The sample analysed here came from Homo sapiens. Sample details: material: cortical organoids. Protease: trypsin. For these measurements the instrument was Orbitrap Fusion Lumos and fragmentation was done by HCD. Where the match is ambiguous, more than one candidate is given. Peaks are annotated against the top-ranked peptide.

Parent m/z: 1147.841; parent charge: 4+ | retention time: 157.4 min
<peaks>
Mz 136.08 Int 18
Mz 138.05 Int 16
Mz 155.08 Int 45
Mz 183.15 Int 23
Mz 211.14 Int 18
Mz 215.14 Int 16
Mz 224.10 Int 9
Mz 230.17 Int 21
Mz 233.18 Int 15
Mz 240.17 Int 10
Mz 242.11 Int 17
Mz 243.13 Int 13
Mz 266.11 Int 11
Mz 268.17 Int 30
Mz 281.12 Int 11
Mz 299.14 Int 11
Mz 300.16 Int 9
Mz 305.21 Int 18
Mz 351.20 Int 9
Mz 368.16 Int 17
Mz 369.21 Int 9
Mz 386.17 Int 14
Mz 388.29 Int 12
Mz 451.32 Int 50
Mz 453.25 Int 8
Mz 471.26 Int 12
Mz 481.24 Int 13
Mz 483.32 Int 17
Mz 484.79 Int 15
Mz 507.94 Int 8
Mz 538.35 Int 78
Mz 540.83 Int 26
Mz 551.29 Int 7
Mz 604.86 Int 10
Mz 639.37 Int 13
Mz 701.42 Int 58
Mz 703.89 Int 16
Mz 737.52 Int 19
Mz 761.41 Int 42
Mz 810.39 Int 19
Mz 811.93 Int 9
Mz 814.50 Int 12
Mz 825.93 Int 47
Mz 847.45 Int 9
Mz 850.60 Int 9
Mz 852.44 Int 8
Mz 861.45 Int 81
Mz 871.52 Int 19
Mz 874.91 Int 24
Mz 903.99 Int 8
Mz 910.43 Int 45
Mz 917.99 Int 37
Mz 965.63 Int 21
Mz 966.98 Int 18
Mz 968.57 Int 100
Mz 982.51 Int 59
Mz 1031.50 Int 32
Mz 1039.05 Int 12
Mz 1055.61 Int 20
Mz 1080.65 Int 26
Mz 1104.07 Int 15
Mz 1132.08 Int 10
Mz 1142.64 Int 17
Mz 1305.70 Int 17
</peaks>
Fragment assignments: 968.57: y6; 861.45: b10-H3PO4 2+; 538.35: y2; 982.51: b12-H3PO4 2+; 701.42: y3; 451.32: y1; 825.93: b9-H3PO4 2+; 910.43: b10 2+; 155.08: int GP; 761.41: b8-H3PO4 2+; 917.99: b11-H3PO4 2+; 1031.50: b12 2+; 268.17: int GPL; 540.83: b4 2+; 1080.65: b4; 874.91: b9 2+; 183.15: int PL-CO; 965.63: b3; 1055.61: y7; 871.52: y5; 810.39: b8 2+; 737.52: b1; 211.14: int PL; 136.08: Imm-Y; 966.98: b11 2+; 305.21: whole tag; 242.11: int PGS; 1305.70: y9; 1142.64: y8; 483.32: b3 2+; 215.14: int IT; 703.89: b7-H3PO4 2+; 484.79: y6 2+; 386.17: int PGSGS; 639.37: b6-H3PO4 2+; 243.13: int LE; 1039.05: b13-H3PO4 2+; 814.50: y4; 299.14: int PGSG; 1132.08: b15-H3PO4 2+; 604.86: b5 2+; 224.10: int PGS-H2O; 850.60: b2; 300.16: int LEG; 369.21: int ITPG
Putative IDs:
  (tmtpro)-K(tmtpro)LDDQS(ph)EDEALELEGPLITPGSGSIYSSPGLYSK(tmtpro) | 99%
Molecular formula: C181[13C]21H323N40[15N]6O71P | Calculated monoisotopic mass: 4587.3343 Da | Intensity explained: 85% | Bond coverage: 19 of 33 | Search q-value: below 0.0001 | Protein: Fermitin family homolog 2 (FERMT2, Q96AC1) | Location: 154-187 | Residues the ladder does not order: S6-D8, L13-I25